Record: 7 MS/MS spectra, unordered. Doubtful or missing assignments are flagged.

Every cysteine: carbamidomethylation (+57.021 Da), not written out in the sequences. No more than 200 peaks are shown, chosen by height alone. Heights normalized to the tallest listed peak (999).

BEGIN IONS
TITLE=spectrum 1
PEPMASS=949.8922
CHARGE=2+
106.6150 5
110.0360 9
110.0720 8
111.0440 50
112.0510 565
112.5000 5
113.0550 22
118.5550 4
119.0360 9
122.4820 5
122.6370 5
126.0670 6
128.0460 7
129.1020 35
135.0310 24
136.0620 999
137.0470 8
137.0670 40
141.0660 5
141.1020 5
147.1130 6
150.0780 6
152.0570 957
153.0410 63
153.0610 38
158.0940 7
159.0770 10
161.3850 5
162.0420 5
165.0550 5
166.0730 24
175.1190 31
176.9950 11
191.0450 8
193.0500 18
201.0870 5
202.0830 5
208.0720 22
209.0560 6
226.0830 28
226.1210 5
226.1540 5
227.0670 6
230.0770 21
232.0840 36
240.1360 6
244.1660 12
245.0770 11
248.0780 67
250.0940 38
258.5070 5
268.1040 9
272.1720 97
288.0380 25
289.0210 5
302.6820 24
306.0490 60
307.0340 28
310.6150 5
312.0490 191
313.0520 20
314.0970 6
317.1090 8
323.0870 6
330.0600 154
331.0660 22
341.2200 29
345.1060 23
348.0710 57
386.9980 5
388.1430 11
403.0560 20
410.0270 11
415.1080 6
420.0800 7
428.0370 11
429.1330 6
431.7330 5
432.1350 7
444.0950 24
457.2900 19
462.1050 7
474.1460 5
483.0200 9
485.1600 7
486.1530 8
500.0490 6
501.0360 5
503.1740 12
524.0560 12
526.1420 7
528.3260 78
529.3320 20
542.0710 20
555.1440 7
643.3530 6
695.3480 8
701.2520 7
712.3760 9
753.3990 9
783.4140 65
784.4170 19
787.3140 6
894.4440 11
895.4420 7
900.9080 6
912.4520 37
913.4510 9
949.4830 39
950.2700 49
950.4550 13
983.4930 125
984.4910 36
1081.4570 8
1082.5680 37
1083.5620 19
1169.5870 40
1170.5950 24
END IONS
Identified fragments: 175.1190 (y1), 272.1720 (y2), 457.2900 (y4), 528.3260 (y5), 643.3530 (y6), 159.0770 (b2), 388.1430 (b4), 503.1740 (b5), 158.0940 (y1-NH3), 712.3760 (y7-H3PO4), 783.4140 (y8-H3PO4), 912.4520 (y9-H3PO4), 983.4930 (y10-H3PO4), 1082.5680 (y11-H3PO4), 1169.5870 (y12-H3PO4), 141.0660 (b2-H2O), 485.1600 (b5-H2O), 900.9080 (parent-H3PO4(2+)), 529.3320 (y5+i), 784.4170 (y8-H3PO4+i), 913.4510 (y9-H3PO4+i), 984.4910 (y10-H3PO4+i), 1083.5620 (y11-H3PO4+i), 1170.5950 (y12-H3PO4+i)
Shortlist:
  ASNDDESVAEAS(ph)DAGKPR (prob. 90%)
Calculated monoisotopic mass: 1897.7691 Da; Mass error: +0.4 ppm; Share of listed intensity explained: 15%; Bond coverage: 8 of 17; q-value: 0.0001; Measured neutral mass: 1897.770 Da

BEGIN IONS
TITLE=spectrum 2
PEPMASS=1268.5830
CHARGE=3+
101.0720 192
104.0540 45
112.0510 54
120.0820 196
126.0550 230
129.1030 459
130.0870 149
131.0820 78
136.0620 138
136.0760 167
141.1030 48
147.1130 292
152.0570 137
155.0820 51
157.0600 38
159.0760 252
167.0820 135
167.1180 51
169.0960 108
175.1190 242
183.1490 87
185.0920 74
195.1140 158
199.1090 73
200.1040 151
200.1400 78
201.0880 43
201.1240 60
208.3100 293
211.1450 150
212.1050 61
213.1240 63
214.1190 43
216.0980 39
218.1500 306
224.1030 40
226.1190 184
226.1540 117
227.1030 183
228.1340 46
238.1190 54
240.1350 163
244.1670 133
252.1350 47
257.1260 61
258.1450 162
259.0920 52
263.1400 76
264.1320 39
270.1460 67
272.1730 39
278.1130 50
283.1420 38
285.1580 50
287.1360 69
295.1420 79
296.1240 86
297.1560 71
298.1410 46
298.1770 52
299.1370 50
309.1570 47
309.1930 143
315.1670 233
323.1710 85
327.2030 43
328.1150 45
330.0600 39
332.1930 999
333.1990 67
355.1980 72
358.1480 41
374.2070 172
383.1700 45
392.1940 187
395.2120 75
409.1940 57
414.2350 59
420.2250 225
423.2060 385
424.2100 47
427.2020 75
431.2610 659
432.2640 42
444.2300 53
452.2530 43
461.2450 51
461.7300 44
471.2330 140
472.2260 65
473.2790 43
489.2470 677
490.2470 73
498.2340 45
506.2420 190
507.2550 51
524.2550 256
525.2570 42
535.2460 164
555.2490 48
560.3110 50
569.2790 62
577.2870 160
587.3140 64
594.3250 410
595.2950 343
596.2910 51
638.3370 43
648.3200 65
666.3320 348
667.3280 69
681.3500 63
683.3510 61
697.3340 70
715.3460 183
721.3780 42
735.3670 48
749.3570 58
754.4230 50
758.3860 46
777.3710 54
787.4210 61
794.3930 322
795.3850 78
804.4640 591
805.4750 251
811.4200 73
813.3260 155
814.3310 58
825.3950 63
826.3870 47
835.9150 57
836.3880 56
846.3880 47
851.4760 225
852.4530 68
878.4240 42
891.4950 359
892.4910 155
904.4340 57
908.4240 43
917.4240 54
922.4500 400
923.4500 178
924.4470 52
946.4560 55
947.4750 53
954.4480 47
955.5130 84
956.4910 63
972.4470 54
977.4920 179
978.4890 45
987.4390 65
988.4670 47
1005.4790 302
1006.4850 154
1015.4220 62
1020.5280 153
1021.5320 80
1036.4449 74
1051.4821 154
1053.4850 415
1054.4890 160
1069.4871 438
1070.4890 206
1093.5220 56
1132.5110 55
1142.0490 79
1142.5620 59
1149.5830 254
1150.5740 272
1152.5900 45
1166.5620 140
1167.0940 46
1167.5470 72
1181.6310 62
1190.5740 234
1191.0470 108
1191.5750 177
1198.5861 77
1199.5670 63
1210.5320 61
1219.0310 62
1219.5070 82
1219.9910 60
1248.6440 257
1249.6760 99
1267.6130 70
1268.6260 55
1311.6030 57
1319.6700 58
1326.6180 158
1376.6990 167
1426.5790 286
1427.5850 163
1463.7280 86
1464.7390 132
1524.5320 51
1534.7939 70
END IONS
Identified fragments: 147.1130 (y1), 218.1500 (y2), 332.1930 (y3), 431.2610 (y4), 594.3250 (y5), 804.4640 (y7), 891.4950 (y8), 1020.5280 (y9), 1149.5830 (y10), 1248.6440 (y11), 1319.6700 (y12), 1376.6990 (y13), 1463.7280 (y14), 1534.7939 (y15), 946.4560 (y18(2+)), 1191.0470 (y22(2+)), 159.0760 (b2), 258.1450 (b3), 355.1980 (b4), 452.2530 (b5), 1326.6180 (b13), 129.1030 (y1-H2O), 130.0870 (y1-NH3), 200.1400 (y2-H2O), 201.1240 (y2-NH3), 315.1670 (y3-NH3), 414.2350 (y4-NH3), 1093.5220 (y21-H3PO4(2+)), 1142.0490 (y22-H3PO4(2+)), 1190.5740 (y23-H3PO4(2+)), 240.1350 (b3-H2O), 131.0820 (a2), 327.2030 (a4), 216.0980 (internal-ASG), 228.1340 (internal-GAV), 285.1580 (internal-VNA), 287.1360 (internal-ASGA), 298.1770 (internal-SPL), 323.1710 (internal-PPQ), 374.2070 (internal-PLY), 420.2250 (internal-PPPQ), 423.2060 (internal-PPPM), 427.2020 (internal-PPMT), 472.2260 (internal-PMTAA), 473.2790 (internal-PLYV), 524.2550 (internal-PPPMT), 569.2790 (internal-PPMTAA), 595.2950 (internal-PPPMTA), 101.0720 (Q immonium), 104.0540 (M immonium), 136.0760 (Y immonium), 333.1990 (y3+i), 424.2100 (internal-PPPM+i), 432.2640 (y4+i), 525.2570 (internal-PPPMT+i), 892.4910 (y8+i), 1021.5320 (y9+i), 1464.7390 (y14+i)
Shortlist:
  SAVPPPMTAAQQM(ox)PPPQS(ph)PEMASGAVEESPLYVNAK (prob. 55%)
  SAVPPPM(ox)TAAQQMPPPQS(ph)PEMASGAVEESPLYVNAK (prob. 40%)
Measured neutral mass: 3802.727 Da

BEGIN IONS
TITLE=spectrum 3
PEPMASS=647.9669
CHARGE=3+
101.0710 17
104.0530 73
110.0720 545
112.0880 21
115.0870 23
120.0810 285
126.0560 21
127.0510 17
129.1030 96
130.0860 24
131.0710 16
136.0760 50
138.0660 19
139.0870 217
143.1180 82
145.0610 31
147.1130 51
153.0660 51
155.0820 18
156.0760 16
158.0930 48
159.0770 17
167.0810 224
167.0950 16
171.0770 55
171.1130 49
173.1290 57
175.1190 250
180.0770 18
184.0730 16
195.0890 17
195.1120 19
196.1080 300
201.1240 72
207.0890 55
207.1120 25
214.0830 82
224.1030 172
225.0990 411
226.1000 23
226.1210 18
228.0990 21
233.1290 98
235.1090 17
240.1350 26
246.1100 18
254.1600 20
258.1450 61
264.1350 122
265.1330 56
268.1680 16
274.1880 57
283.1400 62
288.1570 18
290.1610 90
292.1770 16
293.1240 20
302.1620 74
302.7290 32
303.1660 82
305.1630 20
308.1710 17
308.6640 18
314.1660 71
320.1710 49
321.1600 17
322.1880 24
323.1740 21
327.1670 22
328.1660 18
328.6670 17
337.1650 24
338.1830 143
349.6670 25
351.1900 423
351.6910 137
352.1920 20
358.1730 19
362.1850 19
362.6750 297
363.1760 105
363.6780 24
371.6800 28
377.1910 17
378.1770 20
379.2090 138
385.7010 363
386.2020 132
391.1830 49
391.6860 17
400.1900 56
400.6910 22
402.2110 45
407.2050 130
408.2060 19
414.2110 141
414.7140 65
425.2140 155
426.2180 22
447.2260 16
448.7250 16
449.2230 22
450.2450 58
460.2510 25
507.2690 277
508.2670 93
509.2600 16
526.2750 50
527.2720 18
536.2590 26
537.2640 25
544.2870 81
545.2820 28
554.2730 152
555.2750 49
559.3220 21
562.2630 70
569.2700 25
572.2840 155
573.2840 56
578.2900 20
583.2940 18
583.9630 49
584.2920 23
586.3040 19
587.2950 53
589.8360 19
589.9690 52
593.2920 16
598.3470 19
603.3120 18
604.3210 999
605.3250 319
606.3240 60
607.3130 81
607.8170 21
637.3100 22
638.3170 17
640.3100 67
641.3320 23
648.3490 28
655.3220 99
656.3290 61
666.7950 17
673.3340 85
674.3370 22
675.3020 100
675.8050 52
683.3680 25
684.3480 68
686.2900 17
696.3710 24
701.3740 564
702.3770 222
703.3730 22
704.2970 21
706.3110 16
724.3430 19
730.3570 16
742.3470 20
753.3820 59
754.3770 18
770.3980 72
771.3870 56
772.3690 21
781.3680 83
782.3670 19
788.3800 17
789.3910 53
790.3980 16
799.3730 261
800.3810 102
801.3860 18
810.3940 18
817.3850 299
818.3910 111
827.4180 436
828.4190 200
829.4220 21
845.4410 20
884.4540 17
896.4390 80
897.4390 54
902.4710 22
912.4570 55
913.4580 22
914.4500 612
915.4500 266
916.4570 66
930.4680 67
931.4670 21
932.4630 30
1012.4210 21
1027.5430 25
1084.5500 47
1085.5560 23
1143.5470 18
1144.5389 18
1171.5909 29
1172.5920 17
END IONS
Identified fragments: 175.1190 (y1), 322.1880 (y2), 379.2090 (y3), 450.2450 (y4), 507.2690 (y5), 604.3210 (y6), 701.3740 (y7), 351.1900 (y7(2+)), 1012.4210 (y10), 225.0990 (b2), 338.1830 (b3), 425.2140 (b4), 572.2840 (b5), 673.3340 (b6), 817.3850 (b8), 930.4680 (b9), 158.0930 (y1-NH3), 305.1630 (y2-NH3), 362.1850 (y3-NH3), 587.2950 (y6-NH3), 684.3480 (y7-NH3), 770.3980 (y8-H3PO4), 385.7010 (y8-H3PO4(2+)), 827.4180 (y9-H3PO4), 414.2110 (y9-H3PO4(2+)), 914.4500 (y10-H3PO4), 1027.5430 (y11-H3PO4), 1084.5500 (y12-H3PO4), 1171.5909 (y13-H3PO4), 207.0890 (b2-H2O), 320.1710 (b3-H2O), 407.2050 (b4-H2O), 554.2730 (b5-H2O), 655.3220 (b6-H2O), 328.1660 (b6-H2O(2+)), 742.3470 (b7-H2O), 371.6800 (b7-H2O(2+)), 799.3730 (b8-H2O), 400.1900 (b8-H2O(2+)), 912.4570 (b9-H2O), 1143.5470 (b12-H3PO4), 544.2870 (a5), 789.3910 (a8), 902.4710 (a9), 127.0510 (internal-SG-H2O), 143.1180 (internal-GL-CO), 145.0610 (internal-SG), 155.0820 (internal-PG), 171.1130 (internal-GL), 173.1290 (internal-SI-CO), 195.1120 (internal-PP), 201.1240 (internal-SI), 207.1120 (internal-SF-CO), 226.1210 (internal-PGA), 228.0990 (internal-TSG-H2O), 235.1090 (internal-SF), 240.1350 (internal-SGL-H2O), 246.1100 (internal-TSG), 258.1450 (internal-SGL), 283.1400 (internal-PGAG), 288.1570 (internal-SIS), 323.1740 (internal-PPGA), 110.0720 (H immonium), 112.0880 (R-NH3 immonium), 120.0810 (F immonium), 226.1000 (b2+i), 351.6910 (y7(2+)+i), 352.1920 (y7(2+)+2i), 386.2020 (y8-H3PO4(2+)+i), 400.6910 (b8-H2O(2+)+i), 408.2060 (b4-H2O+i), 414.7140 (y9-H3PO4(2+)+i), 426.2180 (b4+i), 555.2750 (b5-H2O+i), 573.2840 (b5+i), 605.3250 (y6+i), 606.3240 (y6+2i), 656.3290 (b6-H2O+i), 674.3370 (b6+i), 702.3770 (y7+i), 790.3980 (a8+i), 800.3810 (b8-H2O+i), 801.3860 (b8-H2O+2i), 818.3910 (b8+i), 828.4190 (y9-H3PO4+i), 829.4220 (y9-H3PO4+2i), 913.4580 (b9-H2O+i), 915.4500 (y10-H3PO4+i), 916.4570 (y10-H3PO4+2i), 931.4670 (b9+i), 1085.5560 (y12-H3PO4+i), 1172.5920 (y13-H3PO4+i)
Shortlist:
  HSISFTSGLSGS(ph)PPGAGFR (prob. 99%)
Calculated monoisotopic mass: 1940.8782 Da; Mass error: +0.3 ppm; Share of listed intensity explained: 69%; Bond coverage: 14 of 18; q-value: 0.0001; Measured neutral mass: 1940.879 Da

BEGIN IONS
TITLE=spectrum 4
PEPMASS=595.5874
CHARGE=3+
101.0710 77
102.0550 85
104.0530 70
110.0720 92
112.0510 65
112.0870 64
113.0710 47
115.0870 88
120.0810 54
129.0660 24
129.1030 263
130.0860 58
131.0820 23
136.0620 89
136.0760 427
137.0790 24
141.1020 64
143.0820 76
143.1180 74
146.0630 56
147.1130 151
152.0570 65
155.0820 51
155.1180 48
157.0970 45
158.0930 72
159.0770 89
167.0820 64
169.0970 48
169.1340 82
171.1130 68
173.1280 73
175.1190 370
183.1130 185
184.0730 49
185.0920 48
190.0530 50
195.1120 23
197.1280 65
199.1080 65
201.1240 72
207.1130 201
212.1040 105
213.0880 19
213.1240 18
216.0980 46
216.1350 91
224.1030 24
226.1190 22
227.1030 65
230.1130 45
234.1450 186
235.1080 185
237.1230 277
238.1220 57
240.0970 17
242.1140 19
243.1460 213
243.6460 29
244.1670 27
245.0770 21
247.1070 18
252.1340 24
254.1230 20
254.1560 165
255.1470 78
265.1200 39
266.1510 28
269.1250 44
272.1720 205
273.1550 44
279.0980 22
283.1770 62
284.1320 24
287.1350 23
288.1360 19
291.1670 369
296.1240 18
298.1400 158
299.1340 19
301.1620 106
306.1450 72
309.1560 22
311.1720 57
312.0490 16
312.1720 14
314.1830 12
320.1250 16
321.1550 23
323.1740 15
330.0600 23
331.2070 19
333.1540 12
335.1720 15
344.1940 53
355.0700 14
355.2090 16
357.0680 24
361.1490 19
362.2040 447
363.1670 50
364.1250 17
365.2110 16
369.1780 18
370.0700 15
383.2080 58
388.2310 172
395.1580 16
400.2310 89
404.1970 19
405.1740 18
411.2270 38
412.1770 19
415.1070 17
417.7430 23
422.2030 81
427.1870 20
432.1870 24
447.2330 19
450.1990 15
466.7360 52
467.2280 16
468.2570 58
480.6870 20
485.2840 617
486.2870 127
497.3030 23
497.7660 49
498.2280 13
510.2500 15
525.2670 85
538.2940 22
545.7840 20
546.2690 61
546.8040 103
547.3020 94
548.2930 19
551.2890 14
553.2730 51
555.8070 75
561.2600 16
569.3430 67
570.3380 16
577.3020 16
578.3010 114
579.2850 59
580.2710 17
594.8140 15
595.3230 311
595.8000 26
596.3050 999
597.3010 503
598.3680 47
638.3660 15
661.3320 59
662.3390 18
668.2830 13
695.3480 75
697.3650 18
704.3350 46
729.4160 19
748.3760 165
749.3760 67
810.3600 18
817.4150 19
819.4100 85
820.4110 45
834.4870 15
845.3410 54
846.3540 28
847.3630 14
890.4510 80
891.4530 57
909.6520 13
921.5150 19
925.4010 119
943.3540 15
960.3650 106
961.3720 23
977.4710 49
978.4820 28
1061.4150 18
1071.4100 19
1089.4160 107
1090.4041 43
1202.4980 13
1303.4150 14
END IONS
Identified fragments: 175.1190 (y1), 331.2070 (y3), 388.2310 (y4), 485.2840 (y5), 243.1460 (y5(2+)), 598.3680 (y6), 383.2080 (b3), 546.2690 (b4), 158.0930 (y1-NH3), 314.1830 (y3-NH3), 468.2570 (y5-NH3), 845.3410 (b7-H3PO4), 960.3650 (b8-H3PO4), 480.6870 (b8-H3PO4(2+)), 1089.4160 (b9-H3PO4), 1202.4980 (b10-H3PO4), 355.2090 (a3), 212.1040 (internal-PGG), 311.1720 (internal-PGGV), 102.0550 (E immonium), 112.0870 (R-NH3 immonium), 136.0760 (Y immonium), 137.0790 (Y immonium+i), 243.6460 (y5(2+)+i), 312.1720 (internal-PGGV+i), 486.2870 (y5+i), 961.3720 (b8-H3PO4+i)
Shortlist:
  RPEYDS(ph)DDELPGGVR (prob. 99%)
Calculated monoisotopic mass: 1783.7414 Da; Mass error: -0.6 ppm; Share of listed intensity explained: 22%; Bond coverage: 7 of 14; Measured neutral mass: 1783.740 Da

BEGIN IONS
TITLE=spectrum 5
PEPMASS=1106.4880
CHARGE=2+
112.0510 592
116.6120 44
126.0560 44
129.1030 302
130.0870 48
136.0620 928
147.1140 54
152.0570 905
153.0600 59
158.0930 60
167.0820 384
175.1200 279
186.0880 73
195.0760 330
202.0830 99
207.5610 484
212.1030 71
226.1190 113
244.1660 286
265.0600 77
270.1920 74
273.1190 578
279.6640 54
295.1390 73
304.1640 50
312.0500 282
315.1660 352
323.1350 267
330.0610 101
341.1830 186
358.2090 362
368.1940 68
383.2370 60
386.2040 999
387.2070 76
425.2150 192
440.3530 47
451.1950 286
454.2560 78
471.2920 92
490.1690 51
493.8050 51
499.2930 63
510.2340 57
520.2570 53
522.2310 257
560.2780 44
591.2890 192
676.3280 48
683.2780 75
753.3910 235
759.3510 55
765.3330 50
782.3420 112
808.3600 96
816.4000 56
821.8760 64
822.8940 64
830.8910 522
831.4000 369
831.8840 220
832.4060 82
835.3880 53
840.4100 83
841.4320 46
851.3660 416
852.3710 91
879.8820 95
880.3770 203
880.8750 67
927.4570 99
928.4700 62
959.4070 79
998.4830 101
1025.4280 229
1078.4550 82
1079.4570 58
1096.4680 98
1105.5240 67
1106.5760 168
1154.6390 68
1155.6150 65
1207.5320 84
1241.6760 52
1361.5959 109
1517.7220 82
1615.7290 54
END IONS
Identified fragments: 147.1140 (y1), 244.1660 (y2), 683.2780 (y6), 851.3660 (y8), 1025.4280 (y10), 1096.4680 (y11), 315.1660 (b3), 386.2040 (b4), 499.2930 (b5), 1361.5959 (b13), 129.1030 (y1-H2O), 130.0870 (y1-NH3), 753.3910 (y8-H3PO4), 927.4570 (y10-H3PO4), 998.4830 (y11-H3PO4), 1078.4550 (y11-H2O), 676.3280 (y14-H3PO4(2+)), 1615.7290 (y16-H3PO4), 808.3600 (y16-H3PO4(2+)), 368.1940 (b4-H2O), 358.2090 (a4), 471.2920 (a5), 226.1190 (internal-PAG), 273.1190 (internal-SNA), 425.2150 (internal-PQQA), 490.1690 (internal-PS(ph)PQ), 387.2070 (b4+i), 852.3710 (y8+i), 1079.4570 (y11-H2O+i)
Shortlist:
  ISNAIPS(ph)PQQASSPAGSQS(ph)PK (prob. 85%)
  ISNAIPS(ph)PQQASSPAGS(ph)QSPK (prob. 10%)
Calculated monoisotopic mass: 2210.9610 Da; Mass error: +0.2 ppm; Share of listed intensity explained: 36%; Bond coverage: 9 of 20; Measured neutral mass: 2210.961 Da

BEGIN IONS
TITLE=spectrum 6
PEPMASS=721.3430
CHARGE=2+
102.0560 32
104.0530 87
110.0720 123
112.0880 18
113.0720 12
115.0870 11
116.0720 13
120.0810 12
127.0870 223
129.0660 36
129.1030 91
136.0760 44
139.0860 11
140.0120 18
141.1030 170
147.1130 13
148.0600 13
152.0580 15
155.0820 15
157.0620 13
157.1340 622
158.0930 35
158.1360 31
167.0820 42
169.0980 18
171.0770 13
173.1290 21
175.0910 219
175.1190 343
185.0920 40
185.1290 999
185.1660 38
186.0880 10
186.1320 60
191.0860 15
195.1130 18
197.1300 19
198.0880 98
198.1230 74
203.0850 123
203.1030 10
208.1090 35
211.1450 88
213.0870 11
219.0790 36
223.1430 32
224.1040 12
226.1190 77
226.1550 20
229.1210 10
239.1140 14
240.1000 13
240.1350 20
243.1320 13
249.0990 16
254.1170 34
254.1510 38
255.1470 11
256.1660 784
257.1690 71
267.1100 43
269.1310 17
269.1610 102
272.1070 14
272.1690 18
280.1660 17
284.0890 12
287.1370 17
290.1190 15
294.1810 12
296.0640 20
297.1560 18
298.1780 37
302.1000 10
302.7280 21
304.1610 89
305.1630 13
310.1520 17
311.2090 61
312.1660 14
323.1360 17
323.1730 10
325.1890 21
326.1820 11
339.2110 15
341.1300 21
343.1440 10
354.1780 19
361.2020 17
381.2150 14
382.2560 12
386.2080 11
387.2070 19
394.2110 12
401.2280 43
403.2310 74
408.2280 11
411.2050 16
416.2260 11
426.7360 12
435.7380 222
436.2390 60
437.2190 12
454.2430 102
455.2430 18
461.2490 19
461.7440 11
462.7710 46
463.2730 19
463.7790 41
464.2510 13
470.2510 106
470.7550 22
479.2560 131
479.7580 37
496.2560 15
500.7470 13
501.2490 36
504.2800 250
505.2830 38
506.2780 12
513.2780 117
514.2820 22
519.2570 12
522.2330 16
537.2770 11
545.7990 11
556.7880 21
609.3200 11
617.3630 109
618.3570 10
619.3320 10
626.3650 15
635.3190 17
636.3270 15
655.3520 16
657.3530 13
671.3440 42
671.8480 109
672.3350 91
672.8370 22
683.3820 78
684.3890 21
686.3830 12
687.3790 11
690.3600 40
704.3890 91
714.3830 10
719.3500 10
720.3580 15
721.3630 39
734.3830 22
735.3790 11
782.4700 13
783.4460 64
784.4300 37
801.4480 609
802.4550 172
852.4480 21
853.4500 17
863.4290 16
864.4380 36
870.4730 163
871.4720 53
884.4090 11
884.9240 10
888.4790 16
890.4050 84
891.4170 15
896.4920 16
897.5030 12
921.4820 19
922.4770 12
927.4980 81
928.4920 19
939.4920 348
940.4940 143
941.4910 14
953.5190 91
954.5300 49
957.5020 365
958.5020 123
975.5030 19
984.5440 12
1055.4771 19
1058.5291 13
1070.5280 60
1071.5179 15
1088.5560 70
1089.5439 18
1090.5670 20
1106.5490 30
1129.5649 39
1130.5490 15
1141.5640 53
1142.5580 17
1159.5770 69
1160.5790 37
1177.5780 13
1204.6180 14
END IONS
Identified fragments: 175.1190 (y1), 304.1610 (y2), 403.2310 (y3), 504.2800 (y4), 617.3630 (y5), 704.3890 (y6), 801.4480 (y7), 401.2280 (y7(2+)), 1055.4771 (y9), 185.1290 (b2), 256.1660 (b3), 387.2070 (b4), 158.0930 (y1-NH3), 287.1370 (y2-NH3), 386.2080 (y3-NH3), 686.3830 (y6-H2O), 870.4730 (y8-H3PO4), 435.7380 (y8-H3PO4(2+)), 957.5020 (y9-H3PO4), 479.2560 (y9-H3PO4(2+)), 1159.5770 (y11-H3PO4), 157.1340 (a2), 167.0820 (internal-PS-H2O), 175.0910 (internal-AM-CO), 185.0920 (internal-PS), 191.0860 (internal-MS-CO), 203.0850 (internal-AM), 219.0790 (internal-MS), 229.1210 (internal-VE), 272.1070 (internal-AMS-H2O), 280.1660 (internal-PSL-H2O), 290.1190 (internal-AMS), 298.1780 (internal-PSL), 102.0560 (E immonium), 104.0530 (M immonium), 112.0880 (R-NH3 immonium), 158.1360 (a2+i), 186.1320 (b2+i), 257.1690 (b3+i), 305.1630 (y2+i), 436.2390 (y8-H3PO4(2+)+i), 479.7580 (y9-H3PO4(2+)+i), 505.2830 (y4+i), 802.4550 (y7+i), 871.4720 (y8-H3PO4+i), 958.5020 (y9-H3PO4+i), 1160.5790 (y11-H3PO4+i)
Shortlist:
  ALAMSS(ph)PSLTVER (prob. 99%)
Calculated monoisotopic mass: 1440.6684 Da; Mass error: +2.1 ppm; Share of listed intensity explained: 56%; Bond coverage: 10 of 12; Measured neutral mass: 1440.671 Da

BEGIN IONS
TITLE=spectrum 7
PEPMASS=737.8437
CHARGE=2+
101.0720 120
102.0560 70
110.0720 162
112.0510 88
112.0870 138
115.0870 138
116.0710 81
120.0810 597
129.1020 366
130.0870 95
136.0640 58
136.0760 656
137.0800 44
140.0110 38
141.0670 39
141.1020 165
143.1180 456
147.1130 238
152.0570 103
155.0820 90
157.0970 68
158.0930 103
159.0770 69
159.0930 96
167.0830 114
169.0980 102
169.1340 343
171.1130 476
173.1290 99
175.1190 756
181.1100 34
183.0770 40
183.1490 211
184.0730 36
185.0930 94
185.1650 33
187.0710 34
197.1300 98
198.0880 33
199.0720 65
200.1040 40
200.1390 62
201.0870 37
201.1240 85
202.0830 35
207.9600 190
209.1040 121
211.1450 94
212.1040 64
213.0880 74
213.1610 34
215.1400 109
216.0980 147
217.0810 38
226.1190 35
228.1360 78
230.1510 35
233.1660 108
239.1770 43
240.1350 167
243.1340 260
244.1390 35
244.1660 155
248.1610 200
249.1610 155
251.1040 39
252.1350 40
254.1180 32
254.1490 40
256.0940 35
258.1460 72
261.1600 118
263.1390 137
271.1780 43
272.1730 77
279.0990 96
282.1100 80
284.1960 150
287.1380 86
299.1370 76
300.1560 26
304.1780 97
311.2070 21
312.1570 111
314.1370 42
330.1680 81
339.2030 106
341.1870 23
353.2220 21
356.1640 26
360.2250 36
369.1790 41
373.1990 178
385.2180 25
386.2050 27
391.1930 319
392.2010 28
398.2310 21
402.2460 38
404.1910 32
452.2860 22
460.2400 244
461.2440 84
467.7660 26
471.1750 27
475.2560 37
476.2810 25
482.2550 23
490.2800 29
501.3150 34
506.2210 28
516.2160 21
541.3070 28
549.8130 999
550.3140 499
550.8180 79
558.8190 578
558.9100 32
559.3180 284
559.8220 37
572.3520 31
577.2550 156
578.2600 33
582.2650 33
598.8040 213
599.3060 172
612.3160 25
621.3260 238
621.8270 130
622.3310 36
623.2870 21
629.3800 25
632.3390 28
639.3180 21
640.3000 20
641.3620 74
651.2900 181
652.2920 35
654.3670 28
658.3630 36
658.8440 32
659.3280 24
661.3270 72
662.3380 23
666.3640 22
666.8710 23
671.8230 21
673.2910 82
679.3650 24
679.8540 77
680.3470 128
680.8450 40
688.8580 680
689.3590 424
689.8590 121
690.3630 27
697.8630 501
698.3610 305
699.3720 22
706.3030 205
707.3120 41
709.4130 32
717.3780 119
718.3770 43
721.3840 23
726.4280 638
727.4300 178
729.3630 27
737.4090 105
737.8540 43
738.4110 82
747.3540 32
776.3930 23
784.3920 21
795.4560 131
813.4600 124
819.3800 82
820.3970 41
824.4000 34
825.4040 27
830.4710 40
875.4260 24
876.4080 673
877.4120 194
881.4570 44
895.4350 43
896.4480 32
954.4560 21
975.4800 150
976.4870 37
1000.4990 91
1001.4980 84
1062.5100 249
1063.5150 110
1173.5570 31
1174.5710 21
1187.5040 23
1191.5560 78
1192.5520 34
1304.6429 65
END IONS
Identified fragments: 175.1190 (y1), 402.2460 (y3), 501.3150 (y4), 572.3520 (y5), 629.3800 (y6), 726.4280 (y7), 598.8040 (y10(2+)), 279.0990 (b2), 582.2650 (b4), 1187.5040 (b10), 158.0930 (y1-NH3), 271.1780 (y2-NH3), 385.2180 (y3-NH3), 709.4130 (y7-NH3), 795.4560 (y8-H3PO4), 875.4260 (y8-H2O), 398.2310 (y8-H3PO4(2+)), 476.2810 (y9-H3PO4(2+)), 549.8130 (y10-H3PO4(2+)), 651.2900 (b5-H3PO4), 876.4080 (b8-H3PO4), 975.4800 (b9-H3PO4), 251.1040 (a2), 688.8580 (parent-H3PO4(2+)), 226.1190 (internal-PGA), 228.1360 (internal-GAV), 471.1750 (internal-FRS(ph)), 112.0870 (R-NH3 immonium), 120.0810 (F immonium), 136.0760 (Y immonium), 137.0800 (Y immonium+i), 550.3140 (y10-H3PO4(2+)+i), 550.8180 (y10-H3PO4(2+)+2i), 599.3060 (y10(2+)+i), 652.2920 (b5-H3PO4+i), 689.3590 (parent-H3PO4(2+)+i), 689.8590 (parent-H3PO4(2+)+2i), 690.3630 (parent-H3PO4(2+)+3i), 727.4300 (y7+i), 877.4120 (b8-H3PO4+i), 976.4870 (b9-H3PO4+i)
Shortlist:
  YDFRS(ph)PGAVNLR (prob. 99%)
Calculated monoisotopic mass: 1473.6766 Da; Mass error: -2.5 ppm; Share of listed intensity explained: 37%; Bond coverage: 9 of 11; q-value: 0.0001; Measured neutral mass: 1473.673 Da

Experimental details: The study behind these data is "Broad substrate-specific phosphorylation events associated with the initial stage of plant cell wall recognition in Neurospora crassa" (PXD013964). Source species: Neurospora crassa. The study asks how Neurospora crassa changes protein phosphorylation in the first minutes after sensing plant cell wall-related sugars. Sucrose-grown wild-type mycelium was starved briefly, then shifted for 2 min to D-galacturonic acid plus L-rhamnose, D-glucose, D-xylose, cellobiose or glucomannodextrins, or kept for 1 h without carbon, with 4 biological replicates. Global proteome and IMAC-enriched phosphoproteome were measured label-free. The proteins had been digested by trypsin. MS instrument: Q Exactive.